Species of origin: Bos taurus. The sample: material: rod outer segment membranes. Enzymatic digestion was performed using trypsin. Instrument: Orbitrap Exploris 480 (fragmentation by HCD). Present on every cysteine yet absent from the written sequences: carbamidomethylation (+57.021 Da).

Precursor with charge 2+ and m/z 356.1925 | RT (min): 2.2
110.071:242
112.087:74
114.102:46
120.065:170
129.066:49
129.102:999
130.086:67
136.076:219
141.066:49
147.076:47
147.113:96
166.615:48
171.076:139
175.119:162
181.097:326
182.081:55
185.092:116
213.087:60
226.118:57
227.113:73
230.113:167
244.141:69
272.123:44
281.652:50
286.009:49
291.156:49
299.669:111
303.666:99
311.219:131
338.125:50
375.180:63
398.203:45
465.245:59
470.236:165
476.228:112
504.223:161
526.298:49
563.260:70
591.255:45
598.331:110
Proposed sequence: ANKPAPN
Assignment confidence: 75%
Observed mass: 710.370 Da
Labelled peaks: 230.11 is y2+ +PN, 398.20 is y4+ +PA, 526.30 is y5+ +K, 213.09 is y2-NH3+, 465.25 is b5-NH3+, 281.65 is b6-NH3++